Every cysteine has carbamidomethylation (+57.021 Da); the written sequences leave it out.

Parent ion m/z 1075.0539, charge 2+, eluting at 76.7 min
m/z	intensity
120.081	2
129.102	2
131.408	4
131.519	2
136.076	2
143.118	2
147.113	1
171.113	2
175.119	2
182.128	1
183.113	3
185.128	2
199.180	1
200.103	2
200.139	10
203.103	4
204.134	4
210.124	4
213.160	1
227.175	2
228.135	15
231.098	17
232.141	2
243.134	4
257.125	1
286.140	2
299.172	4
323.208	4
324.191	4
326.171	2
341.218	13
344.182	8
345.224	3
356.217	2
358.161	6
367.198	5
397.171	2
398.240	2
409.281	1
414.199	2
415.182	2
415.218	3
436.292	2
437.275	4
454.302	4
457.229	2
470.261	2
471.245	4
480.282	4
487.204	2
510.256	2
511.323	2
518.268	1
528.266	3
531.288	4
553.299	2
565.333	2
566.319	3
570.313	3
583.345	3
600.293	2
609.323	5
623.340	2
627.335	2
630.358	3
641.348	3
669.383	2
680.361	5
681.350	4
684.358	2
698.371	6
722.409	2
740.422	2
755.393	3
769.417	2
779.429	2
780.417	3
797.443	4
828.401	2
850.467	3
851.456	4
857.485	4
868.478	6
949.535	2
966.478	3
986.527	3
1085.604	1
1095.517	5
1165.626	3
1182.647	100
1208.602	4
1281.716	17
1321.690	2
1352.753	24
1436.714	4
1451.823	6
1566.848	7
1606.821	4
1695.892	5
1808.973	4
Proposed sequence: TEIAQGLDLLEDEIELYGK, 99%
Elemental formula: C95H153N21O35
Precursor mass error: +4.4 ppm
Matched intensity: 19%
Backbone bonds with an ion: 17 of 18
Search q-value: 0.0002
Fragment annotation:
m/z 129.102: y1-18
m/z 136.076: imm Y
m/z 147.113: y1
m/z 203.103: a2
m/z 204.134: y2
m/z 231.098: b2
m/z 326.171: b3-18
m/z 344.182: b3
m/z 367.198: y3
m/z 415.218: b4
m/z 480.282: y4
m/z 600.293: b6
m/z 609.323: y5
m/z 722.409: y6
m/z 851.456: y7
m/z 966.478: y8
m/z 1095.517: y9
m/z 1208.602: y10
m/z 1321.690: y11
m/z 1436.714: y12
m/z 1606.821: y14

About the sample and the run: Protein digestion was performed with trypsin. These are HCD spectra acquired on Orbitrap Exploris 480.